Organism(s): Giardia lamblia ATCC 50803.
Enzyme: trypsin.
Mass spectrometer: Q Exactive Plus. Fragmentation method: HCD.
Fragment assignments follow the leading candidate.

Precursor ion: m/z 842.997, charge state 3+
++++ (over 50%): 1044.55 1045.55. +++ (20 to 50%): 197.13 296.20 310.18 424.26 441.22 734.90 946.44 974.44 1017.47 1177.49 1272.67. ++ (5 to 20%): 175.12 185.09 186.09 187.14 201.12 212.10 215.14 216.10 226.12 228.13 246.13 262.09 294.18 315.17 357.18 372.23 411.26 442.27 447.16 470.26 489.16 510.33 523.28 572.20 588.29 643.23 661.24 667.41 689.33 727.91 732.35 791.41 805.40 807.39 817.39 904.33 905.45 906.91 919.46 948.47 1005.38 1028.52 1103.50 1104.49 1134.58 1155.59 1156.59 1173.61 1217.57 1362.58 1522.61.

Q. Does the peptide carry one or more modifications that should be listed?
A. Yes; carbamidomethylation on C12 and carbamidomethylation on C15.

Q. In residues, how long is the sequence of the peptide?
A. Length: 23 residues.

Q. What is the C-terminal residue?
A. The residue is lysine (K).

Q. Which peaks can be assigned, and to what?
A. y2 = 310.18; y3 = 441.22; b6 = 489.16; b7-H2O = 572.20; y4 = 588.29; b8-H2O = 643.23; b8 = 661.24; y5 = 689.33; y6 = 817.39; b10 = 904.33; y7 = 946.44; b11 = 1005.38; y8 = 1017.47; y9 = 1177.49; y11 = 1362.58; y12 = 1522.61

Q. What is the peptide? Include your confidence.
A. DGSGGDTADQTC(cam)GQC(cam)AEQTFMYK (prob. 0.99)

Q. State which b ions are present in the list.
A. b6, b8, b10 and b11.

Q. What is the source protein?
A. VSP with INR (GL50803_00101074, E2RU43, Giardia intestinalis), residues 76 to 98 (shared; other genes: 1).

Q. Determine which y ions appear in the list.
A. y2, y3, y4, y5, y6, y7, y8, y9, y11 and y12.